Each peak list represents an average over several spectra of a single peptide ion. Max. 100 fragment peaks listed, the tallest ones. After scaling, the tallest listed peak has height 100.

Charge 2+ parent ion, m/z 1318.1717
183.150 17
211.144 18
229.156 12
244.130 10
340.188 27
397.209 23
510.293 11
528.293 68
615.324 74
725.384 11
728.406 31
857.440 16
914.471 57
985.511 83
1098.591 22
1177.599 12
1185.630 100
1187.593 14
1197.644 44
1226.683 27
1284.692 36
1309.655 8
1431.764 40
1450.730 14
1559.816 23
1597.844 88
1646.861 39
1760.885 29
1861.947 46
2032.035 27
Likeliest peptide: YTPLEGLTNSQFVSIAGEISPQQR
ID confidence: near certain, 99%
PTMs: none
Intensity explained: 80%
Marked peaks:
ion	m/z
y4	528.293
y5 +S	615.324
y6 +I	728.406
y7 +E	857.440
y8 +G	914.471
y9 +A	985.511
y10 +I	1098.591
y11 +S	1185.630
y12 +V	1284.692
y13 +F	1431.764
y14 +Q	1559.816
y15 +S	1646.861
y16 +N	1760.885
y17 +T	1861.947
y19 +GL	2032.035
b13	1450.730
y22-NH3^2	1177.599
prec-NH3^2	1309.655
internal PL-CO	183.150
internal PL	211.144
internal PLE	340.188
internal PLEG	397.209
internal PLEGL	510.293

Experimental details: Origin (species): Escherichia coli. For these spectra the fragmentation method was HCD.